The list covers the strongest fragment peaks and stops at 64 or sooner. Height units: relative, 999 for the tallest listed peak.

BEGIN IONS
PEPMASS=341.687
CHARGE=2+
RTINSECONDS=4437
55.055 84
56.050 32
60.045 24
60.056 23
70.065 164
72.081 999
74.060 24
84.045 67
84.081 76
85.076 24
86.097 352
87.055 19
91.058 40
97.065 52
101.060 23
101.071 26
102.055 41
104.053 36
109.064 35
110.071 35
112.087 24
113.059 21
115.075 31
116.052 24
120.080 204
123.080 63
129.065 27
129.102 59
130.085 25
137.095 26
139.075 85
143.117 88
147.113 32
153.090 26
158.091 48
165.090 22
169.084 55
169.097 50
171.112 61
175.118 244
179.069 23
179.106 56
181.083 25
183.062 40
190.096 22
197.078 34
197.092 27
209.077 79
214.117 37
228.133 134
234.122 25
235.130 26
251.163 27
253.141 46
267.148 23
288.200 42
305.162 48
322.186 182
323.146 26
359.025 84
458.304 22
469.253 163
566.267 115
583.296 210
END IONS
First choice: VNGAGHK
Confidence: 70%
Measured neutral mass: 681.359 Da
Ion assignments: 72.081: V immonium; 84.081: K-NH3 immonium; 87.055: N immonium; 110.071: H immonium; 129.102: y1-H2O; 130.085: y1-NH3; 147.113: y1; 197.092: b2-NH3; 214.117: b2; 235.130: y5 2+; 267.148: y2-NH3; 323.146: GAGH internal; 469.253: y5; 566.267: y6-NH3; 583.296: y6

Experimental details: Derived from Mus musculus. Digest: trypsin. Recorded with HCD fragmentation (instrument: Q Exactive).